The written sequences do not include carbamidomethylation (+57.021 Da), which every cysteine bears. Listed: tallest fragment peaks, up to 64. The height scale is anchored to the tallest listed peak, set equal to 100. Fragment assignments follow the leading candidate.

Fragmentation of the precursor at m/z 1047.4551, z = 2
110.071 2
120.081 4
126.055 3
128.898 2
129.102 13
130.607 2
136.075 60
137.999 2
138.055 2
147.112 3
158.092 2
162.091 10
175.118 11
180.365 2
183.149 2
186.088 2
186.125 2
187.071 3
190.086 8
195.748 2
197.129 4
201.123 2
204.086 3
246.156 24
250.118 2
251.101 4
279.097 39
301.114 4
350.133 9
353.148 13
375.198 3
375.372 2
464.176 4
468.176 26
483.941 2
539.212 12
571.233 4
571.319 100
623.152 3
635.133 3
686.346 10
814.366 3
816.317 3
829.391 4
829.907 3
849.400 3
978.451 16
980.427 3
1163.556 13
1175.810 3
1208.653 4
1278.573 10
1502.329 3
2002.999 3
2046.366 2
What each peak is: immonium F (120.08), immonium Y (136.08), y1-NH3 (158.09), a1 (162.09), y1 (175.12), internal AN (186.09), internal GK (186.13), internal DA (187.07), b1 (190.09), internal PV (197.13), y2 (246.16), internal YD-CO (251.10), internal YD (279.10), internal DAN (301.11), internal YDA (350.13), b2 (353.15), y3 (375.20), internal YDAN (464.18), b3 (468.18), b4 (539.21), y5 (571.32), y6 (686.35), b6 (816.32), y7 (849.40), y8 (978.45), y10 (1163.56)
Sequence: (ac)-FYDANYDGKEYDPVEAR 0.99
Formula: C94H128N22O33; Calculated monoisotopic mass: 2092.9014 Da; Precursor mass error: -2.8 ppm; Intensity explained: 81%; Bond coverage: 13 of 16; Species: Homo sapiens; Measured neutral mass: 2092.896 Da; Stretches of unproven order: N5-Y6, G8-K9, P13-V14

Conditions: Species sampled: Homo sapiens. Post-mortem brain tissue from a person with dementia was separated by ultracentrifugation into soluble and aggregated (amyloidal plaque) protein fractions to profile their proteomes and protein deamidation. Tryptic peptides of each preparation were fractionated by ERLIC and each fraction analysed by LC-MS/MS. Sample conditions: run type: fraction series; material: post-mortem brain tissue; clinical group: dementia; fraction: ERLIC fraction 13. The proteins were cleaved with trypsin. How were the ions fragmented? By HCD.